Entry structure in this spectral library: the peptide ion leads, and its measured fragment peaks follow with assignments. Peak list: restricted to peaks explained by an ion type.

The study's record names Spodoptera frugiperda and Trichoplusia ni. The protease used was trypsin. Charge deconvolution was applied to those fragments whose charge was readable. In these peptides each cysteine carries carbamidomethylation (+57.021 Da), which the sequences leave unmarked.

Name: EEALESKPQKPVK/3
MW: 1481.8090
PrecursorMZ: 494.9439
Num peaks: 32
129.102 999 y1-H2O
130.086 133 y1-NH3
147.113 207 y1
157.134 333 int AL-CO
169.134 60 int PV-CO
173.092 25 int EA-CO
185.129 162 int AL
197.129 59 int PV
198.123 71 int PQ-CO
201.087 33 int EA
215.139 87 int LE-CO
216.134 224 int SK
226.119 199 int PQ
231.098 176 a2
241.082 179 b2-H2O
243.133 65 int LE
246.182 38 y2
259.093 85 b2
312.120 114 b3-H2O
325.223 49 y3-H2O
343.234 238 y3
354.213 195 int KPQ
471.331 73 y4
550.335 57 int PQKPV
696.440 763 y6
824.535 97 y7
911.568 236 y8
1022.600 413 y9-H2O
1040.610 278 y9
1135.687 31 y10-H2O
1153.696 174 y10
1224.733 115 y11
ID confidence: 99%

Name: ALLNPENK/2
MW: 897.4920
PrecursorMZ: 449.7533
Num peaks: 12
129.102 999 y1-H2O
130.086 179 y1-NH3
147.113 304 y1
157.133 696 a2
185.128 322 b2
244.129 68 y4++
261.155 288 y2
341.145 123 int NPE
487.250 503 y4
584.264 56 y5-NH3
601.292 134 y5
714.377 127 y6
ID confidence: 98%